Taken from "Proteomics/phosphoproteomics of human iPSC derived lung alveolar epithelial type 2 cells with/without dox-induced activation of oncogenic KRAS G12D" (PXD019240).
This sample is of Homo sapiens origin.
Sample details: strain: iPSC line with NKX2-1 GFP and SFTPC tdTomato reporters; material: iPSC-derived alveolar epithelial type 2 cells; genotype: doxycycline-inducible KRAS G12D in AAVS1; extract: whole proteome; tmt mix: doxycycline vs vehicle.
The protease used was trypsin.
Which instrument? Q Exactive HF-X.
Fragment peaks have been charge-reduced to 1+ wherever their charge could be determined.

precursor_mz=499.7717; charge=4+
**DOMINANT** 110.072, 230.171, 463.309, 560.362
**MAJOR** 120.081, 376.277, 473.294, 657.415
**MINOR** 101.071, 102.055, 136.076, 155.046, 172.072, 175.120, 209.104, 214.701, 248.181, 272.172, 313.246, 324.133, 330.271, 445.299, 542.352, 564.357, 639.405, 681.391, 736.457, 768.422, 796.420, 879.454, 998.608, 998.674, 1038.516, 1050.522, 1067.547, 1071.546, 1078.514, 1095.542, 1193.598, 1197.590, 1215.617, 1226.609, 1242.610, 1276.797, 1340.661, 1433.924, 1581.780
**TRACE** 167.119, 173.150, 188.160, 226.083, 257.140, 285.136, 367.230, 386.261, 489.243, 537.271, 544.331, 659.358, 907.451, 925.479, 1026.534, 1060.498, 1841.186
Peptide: GNQDK[+229.1629]DAHFPPPSK[+229.1629] - very high, 99%
Error: -0.1 ppm
Backbone bonds with an ion: 7 of 13
Source protein: OCIA domain-containing protein 2 (OCIAD2, Q56VL3)
Location: 8-21
Protein's organism: Homo sapiens
Observed mass: 1995.058 Da
Marked peaks: Q immonium 101.071 | H immonium 110.072 | F immonium 120.081 | b2-NH3 155.046 | b2 172.072 | internal AH 209.104 | tag ion 230.171 | internal HF-CO 257.140 | y3-NH3²⁺ 272.172 | internal HF 285.136 | internal DAH 324.133 | y1 376.277 | y2-H2O 445.299 | y2 463.309 | internal DK[+229.1629] 473.294 | y3-H2O 542.352 | internal K[+229.1629]DA 544.331 | y3 560.362 | y4-H2O 639.405 | y4 657.415 | internal DK[+229.1629]DA 659.358 | internal K[+229.1629]DAH 681.391 | y5-H2O 736.457 | a8 1067.547 | b8-NH3 1078.514 | b8 1095.542 | b9 1242.610